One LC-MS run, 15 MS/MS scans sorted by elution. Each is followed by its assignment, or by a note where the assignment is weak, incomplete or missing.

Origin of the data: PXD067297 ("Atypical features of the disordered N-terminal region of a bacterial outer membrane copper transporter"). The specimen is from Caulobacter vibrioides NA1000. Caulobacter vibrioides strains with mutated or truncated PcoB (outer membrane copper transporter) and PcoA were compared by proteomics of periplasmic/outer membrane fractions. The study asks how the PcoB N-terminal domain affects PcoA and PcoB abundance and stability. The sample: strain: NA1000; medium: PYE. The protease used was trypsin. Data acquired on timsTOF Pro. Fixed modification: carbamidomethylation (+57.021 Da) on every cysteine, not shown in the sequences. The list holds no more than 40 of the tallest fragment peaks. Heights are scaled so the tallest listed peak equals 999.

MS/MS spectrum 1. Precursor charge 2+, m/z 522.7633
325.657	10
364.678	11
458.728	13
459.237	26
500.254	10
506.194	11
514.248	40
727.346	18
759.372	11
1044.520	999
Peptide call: REGSGTRPGQ - possible
Measured neutral mass: 1043.512 Da
Matched peaks:
325.657	10	?
364.678	11	?
458.728	13	?
459.237	26	?
500.254	10	?
506.194	11	?
514.248	40	p-NH3 2+
727.346	18	b7-NH3
759.372	11	y8
1044.520	999	p

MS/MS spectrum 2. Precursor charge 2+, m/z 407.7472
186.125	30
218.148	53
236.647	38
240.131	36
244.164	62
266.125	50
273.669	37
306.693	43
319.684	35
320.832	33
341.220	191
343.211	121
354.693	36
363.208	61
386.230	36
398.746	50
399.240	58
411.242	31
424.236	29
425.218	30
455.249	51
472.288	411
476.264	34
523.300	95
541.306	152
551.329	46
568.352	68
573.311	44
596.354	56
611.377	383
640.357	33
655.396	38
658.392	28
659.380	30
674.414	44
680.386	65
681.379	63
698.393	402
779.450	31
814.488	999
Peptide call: no confident match
Measured neutral mass: 813.480 Da

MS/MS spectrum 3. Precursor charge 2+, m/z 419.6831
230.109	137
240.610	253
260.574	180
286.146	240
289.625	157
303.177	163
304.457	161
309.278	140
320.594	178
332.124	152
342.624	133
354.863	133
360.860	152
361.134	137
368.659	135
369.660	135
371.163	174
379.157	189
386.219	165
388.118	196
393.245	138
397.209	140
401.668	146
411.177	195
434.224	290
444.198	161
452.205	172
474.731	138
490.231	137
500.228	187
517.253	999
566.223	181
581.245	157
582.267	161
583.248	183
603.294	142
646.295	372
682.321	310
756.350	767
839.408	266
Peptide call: no peptide assigned
Measured neutral mass: 837.352 Da

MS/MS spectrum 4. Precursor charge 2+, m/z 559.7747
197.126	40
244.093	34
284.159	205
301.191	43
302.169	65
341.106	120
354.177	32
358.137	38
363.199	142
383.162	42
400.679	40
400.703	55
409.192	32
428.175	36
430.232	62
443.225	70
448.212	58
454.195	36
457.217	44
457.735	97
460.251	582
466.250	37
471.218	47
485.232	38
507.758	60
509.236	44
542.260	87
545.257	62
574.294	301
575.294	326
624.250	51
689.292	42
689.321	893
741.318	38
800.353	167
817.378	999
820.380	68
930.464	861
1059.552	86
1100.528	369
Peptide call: no peptide assigned
Measured neutral mass: 1117.535 Da

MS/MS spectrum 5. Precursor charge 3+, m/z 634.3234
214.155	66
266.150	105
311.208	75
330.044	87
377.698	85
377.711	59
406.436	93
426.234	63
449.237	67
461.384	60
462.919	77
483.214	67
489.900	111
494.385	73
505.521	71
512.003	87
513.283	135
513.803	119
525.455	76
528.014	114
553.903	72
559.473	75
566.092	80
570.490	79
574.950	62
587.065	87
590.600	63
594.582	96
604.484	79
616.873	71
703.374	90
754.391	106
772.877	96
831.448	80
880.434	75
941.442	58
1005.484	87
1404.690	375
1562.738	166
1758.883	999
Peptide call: unassigned
Measured neutral mass: 1899.948 Da

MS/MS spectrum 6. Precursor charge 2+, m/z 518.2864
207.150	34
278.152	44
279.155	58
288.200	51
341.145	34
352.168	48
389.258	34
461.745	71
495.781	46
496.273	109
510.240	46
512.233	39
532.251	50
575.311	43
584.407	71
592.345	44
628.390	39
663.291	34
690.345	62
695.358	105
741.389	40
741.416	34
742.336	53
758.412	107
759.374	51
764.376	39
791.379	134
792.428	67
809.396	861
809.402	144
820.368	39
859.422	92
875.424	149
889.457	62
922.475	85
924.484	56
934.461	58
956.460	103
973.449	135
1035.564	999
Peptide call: unassigned
Measured neutral mass: 1034.558 Da

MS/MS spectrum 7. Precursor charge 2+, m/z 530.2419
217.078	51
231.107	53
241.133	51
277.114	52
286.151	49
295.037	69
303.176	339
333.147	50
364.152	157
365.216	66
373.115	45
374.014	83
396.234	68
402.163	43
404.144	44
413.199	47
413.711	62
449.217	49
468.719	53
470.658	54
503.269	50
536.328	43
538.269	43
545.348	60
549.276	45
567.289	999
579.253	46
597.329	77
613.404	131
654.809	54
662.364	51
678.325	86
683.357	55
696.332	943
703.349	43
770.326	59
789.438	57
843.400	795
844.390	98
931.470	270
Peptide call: unassigned
Measured neutral mass: 1058.469 Da

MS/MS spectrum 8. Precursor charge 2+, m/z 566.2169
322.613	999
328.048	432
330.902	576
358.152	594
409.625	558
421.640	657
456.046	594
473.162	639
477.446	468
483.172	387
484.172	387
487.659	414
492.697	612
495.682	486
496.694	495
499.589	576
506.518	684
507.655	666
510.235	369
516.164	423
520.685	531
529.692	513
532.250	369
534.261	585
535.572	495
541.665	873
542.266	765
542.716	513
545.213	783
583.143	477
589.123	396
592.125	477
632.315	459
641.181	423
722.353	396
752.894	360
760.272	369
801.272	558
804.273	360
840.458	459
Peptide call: not identified
Measured neutral mass: 1130.419 Da

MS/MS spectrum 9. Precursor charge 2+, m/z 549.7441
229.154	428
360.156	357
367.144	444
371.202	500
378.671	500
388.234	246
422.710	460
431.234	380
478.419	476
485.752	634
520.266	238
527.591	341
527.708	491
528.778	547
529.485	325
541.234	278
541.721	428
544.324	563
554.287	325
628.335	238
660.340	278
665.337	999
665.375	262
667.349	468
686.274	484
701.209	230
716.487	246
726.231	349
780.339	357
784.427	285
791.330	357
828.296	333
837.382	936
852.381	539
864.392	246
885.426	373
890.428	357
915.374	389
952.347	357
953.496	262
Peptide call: no reliable match
Measured neutral mass: 1097.474 Da

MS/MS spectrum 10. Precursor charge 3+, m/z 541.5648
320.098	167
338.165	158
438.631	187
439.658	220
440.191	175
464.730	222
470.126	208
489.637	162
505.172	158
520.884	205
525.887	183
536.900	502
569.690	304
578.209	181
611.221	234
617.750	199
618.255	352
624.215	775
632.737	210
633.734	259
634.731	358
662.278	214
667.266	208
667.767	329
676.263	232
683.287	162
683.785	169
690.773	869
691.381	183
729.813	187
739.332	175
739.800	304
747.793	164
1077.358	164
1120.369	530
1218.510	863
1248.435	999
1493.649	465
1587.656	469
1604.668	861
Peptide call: no reliable match
Measured neutral mass: 1621.673 Da

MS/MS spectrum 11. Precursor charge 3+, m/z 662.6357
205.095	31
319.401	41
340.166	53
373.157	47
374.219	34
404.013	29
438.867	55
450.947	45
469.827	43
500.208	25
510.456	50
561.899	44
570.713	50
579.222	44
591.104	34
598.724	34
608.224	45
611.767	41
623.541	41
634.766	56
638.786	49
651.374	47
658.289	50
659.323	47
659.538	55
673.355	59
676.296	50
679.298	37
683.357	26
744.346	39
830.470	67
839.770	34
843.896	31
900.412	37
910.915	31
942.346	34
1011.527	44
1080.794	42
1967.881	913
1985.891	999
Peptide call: no confident match
Measured neutral mass: 1984.885 Da

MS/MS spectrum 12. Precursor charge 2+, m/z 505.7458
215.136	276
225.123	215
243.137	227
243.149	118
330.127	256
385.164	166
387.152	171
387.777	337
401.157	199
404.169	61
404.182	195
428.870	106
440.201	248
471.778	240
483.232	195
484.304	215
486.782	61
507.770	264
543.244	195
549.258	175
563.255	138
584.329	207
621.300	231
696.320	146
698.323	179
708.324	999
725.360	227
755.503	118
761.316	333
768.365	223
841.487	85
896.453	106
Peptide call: unidentified
Measured neutral mass: 1009.477 Da

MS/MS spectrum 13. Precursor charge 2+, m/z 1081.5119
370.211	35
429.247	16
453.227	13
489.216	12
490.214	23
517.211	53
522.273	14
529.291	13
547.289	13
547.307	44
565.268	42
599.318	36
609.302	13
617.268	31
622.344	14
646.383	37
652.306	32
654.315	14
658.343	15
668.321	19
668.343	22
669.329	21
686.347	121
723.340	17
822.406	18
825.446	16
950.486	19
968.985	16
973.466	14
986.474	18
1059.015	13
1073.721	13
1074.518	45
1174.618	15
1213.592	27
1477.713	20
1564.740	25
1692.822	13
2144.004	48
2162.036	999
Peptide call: unknown
Measured neutral mass: 2161.009 Da
A peptide near this m/z would explain some peaks: GAVAATQSPAMDIQVASNFER (2+, m/z 1082.02): 370.211 b5, 599.318 b7, 652.306 y5, 686.347 b8, 723.340 y6, 822.406 y7, 1213.592 b13, 1477.713 y13, 1564.740 y14

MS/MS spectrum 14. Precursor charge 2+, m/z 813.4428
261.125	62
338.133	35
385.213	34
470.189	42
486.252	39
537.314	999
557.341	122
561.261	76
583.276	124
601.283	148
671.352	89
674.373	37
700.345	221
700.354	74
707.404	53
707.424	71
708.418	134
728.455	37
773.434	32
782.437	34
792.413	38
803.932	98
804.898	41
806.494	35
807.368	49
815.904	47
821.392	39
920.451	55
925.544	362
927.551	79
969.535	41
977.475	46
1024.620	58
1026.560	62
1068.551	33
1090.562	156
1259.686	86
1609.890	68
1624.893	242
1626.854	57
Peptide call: no confident match
Measured neutral mass: 1624.871 Da
A peptide near this m/z would explain some peaks: M(ox)LGQFDLVGIPPAPR (2+, m/z 813.94): 261.125 b2, 537.314 y5, 707.424 y7, 806.494 y8, 821.392 b7, 920.451 b8, 977.475 b9, 1090.562 b10

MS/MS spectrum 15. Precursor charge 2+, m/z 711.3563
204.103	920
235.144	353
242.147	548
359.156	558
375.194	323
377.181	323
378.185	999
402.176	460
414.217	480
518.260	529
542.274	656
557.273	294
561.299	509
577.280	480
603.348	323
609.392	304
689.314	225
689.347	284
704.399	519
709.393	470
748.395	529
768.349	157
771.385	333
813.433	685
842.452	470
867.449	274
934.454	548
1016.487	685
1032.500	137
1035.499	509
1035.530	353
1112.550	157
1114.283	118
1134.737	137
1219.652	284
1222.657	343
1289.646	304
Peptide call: no confident match
Measured neutral mass: 1420.698 Da